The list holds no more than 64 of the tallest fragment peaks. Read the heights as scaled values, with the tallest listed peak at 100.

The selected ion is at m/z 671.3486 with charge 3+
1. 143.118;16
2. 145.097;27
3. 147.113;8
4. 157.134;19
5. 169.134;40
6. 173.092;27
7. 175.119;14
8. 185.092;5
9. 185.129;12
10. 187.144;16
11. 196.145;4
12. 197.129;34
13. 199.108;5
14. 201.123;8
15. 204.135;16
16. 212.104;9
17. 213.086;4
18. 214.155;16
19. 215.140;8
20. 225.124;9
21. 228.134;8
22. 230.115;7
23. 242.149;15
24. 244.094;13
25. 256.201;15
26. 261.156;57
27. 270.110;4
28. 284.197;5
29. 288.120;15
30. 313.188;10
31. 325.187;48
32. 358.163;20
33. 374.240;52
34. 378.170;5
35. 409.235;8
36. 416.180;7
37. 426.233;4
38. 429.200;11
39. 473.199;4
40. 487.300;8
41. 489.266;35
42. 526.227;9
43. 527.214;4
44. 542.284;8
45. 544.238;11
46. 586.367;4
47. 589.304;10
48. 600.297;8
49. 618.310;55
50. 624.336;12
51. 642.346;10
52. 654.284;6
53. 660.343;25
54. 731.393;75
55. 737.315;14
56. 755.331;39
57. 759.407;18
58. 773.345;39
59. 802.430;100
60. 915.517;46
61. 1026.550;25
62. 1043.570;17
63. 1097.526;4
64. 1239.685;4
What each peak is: 145.097: a2 | 147.113: y1 | 157.134: LA-28 internal | 169.134: PV-28 internal | 173.092: b2 | 185.129: LA internal | 197.129: PV internal | 199.108: TP internal | 204.135: y2 | 212.104: QT-18 internal | 214.155: QL-28 internal | 228.134: VQ internal | 230.115: QT internal | 242.149: QL internal | 244.094: DQ internal | 261.156: y3 | 270.110: b3-18 | 288.120: b3 | 313.188: QLA internal | 325.187: PVQ internal | 358.163: IED internal | 374.240: y4 | 416.180: b4 | 426.233: QTPV internal | 429.200: AIED internal | 473.199: b5 | 489.266: y5 | 526.227: b6-18 | 527.214: b6-17 | 544.238: b6 | 600.297: y6-18 | 618.310: y6 | 654.284: b7-18 | 731.393: y7 | 755.331: b8-18 | 773.345: b8 | 802.430: y8 | 915.517: y9 | 1026.550: y10-17 | 1043.570: y10 | 1097.526: b11 | 1239.685: y12
Proposed peptide: TADQGAQTPVQLAIEDIGGK, secure, 99%
Calculated mass: 2011.0222 Da
Precursor mass error: +0.9 ppm
Explained intensity: 81%
Cleavages seen: 16 of 19
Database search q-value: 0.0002
Stretches of unproven order: T1-A2, Q7-T8, P9-V10

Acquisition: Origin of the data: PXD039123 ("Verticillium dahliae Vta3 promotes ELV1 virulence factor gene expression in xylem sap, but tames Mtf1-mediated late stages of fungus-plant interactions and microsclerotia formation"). The sample originates from Verticillium dahliae JR2. Conditions of this sample: strain: JR2; material: mycelium; medium: potato dextrose medium; time: 5 days growth; extract: GFP-Trap pull-down eluate. Digestion protease: trypsin. Instrument of acquisition: Q Exactive HF. Multiply charged fragments may be listed at their singly charged m/z, since the data were charge-deconvoluted.